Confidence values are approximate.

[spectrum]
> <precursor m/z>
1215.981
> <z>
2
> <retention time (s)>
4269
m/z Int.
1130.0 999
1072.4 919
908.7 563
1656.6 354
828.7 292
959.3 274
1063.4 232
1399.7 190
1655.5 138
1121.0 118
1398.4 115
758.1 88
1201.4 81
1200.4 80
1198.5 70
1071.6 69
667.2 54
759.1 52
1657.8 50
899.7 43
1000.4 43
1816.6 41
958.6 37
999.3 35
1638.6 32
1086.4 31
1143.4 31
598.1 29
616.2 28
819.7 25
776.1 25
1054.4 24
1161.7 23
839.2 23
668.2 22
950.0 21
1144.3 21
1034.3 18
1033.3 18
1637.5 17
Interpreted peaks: 839.2 = y5, 999.3 = y6 +C[Carbamidomethyl], 1086.4 = y7 +S, 1143.4 = y8 +G, 1200.4 = y9 +G, 1398.4 = y11 +PT, 1655.5 = y13 +PC[Carbamidomethyl], 828.7 = y13²⁺, 908.7 = y14²⁺ +C[Carbamidomethyl], 959.3 = y15²⁺ +T, 1072.4 = y17²⁺ +PE, 616.2 = b5, 776.1 = b6 +C[Carbamidomethyl], 1033.3 = b8 +PC[Carbamidomethyl], 1637.5 = y13-H2O, 1638.6 = y13-NH3, 598.1 = b5-H2O, 758.1 = b6-H2O, 1063.4 = y17-NH3²⁺ or y17-H2O²⁺, 1144.3 = y8 iso1
Best hit: [Acetyl]-MDPETC[Carbamidomethyl]PC[Carbamidomethyl]PTGGSC[Carbamidomethyl]TC[Carbamidomethyl]SDK[TMT6plex]
Confidence: firm, 99%
Modifications: acetylation on the N-terminus, carbamidomethylation on C6, carbamidomethylation on C8, carbamidomethylation on C14, carbamidomethylation on C16 and a TMT 6/10/11-plex tag on K19
Cleavages seen: 10 of 18
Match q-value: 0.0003
Protein: Metallothionein-3 (Mt3, P28184)
Position in protein: 1-19
Precursor neutral mass: 2429.947 Da
Order not shown by the fragments: M1-D2, P3-E4, P7-C8, P9-T10, T15-K19

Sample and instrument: Sample species: Mus musculus. Digestion of the proteins employed trypsin. Ions fragmented via CID. Low-resolution MS/MS; allow 0.5 m/z on fragment masses.